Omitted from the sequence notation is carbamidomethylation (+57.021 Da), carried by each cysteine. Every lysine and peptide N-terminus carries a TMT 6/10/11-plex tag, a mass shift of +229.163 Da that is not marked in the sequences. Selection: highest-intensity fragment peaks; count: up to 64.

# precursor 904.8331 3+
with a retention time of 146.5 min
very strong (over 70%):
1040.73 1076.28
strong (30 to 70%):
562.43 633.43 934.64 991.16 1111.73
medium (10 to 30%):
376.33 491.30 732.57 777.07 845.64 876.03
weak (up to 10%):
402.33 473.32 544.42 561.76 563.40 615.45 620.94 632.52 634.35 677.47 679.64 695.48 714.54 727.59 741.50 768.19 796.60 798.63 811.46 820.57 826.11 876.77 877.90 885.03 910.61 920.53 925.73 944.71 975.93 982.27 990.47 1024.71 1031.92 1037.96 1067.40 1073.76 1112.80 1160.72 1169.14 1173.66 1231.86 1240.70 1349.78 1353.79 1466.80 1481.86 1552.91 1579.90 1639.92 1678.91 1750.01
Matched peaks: b18^2 1040.73, b19^2 1076.28, b17^2 991.16, b16^2 934.64, y3 562.43, y4 633.43, b20^2 or b9 1111.73, y2 491.30, y5 732.57, b13^2 777.07, y1 376.33, y6 845.64, b15-H2O^2 876.03, b2 402.33, b5 695.48, b11 1353.79, b10 1240.70, y3-H2O 544.42, y7 944.71, b15^2 885.03, b12 1481.86, b16-H2O^2 925.73, y4-H2O 615.45, y2-H2O 473.32, b13 1552.91, b14^2 820.57, y4 isotope 634.35, b17-H2O^2 982.27, y9 1160.72, y5-H2O 714.54, b13-H2O^2 768.19, b21^2 1169.14, b6 796.60, y3 isotope 563.40, b7 910.61, y8 1073.76, b14 1639.92
Proposed peptide: TAPPVTNNSEIQASEVLVAADK
Conf.: 99%
Modifications: only the fixed ones
Cleavages seen: 16 of 21
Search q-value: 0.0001
From protein: Msx2-interacting protein (SPEN, Q96T58)
Protein positions: 2586-2607
Residues the ladder does not order: T1-A2, P3-V5, N8-E10

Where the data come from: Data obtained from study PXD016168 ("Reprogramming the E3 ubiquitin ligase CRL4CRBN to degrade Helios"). organism=Homo sapiens. Experimental condition: run type: fraction series; strain: Jurkat; material: cells; health: T-cell acute lymphoblastic leukemia cell line; time: 4 hours; tmt channels: vehicle (DMSO) x3, ALV1 1 µM, ALV2 1 µM; fraction: 11. Protein digestion was performed with trypsin. Instrument: Orbitrap Fusion Lumos; fragmentation: CID. Fragments were measured at unit resolution, so match them within 0.5 m/z.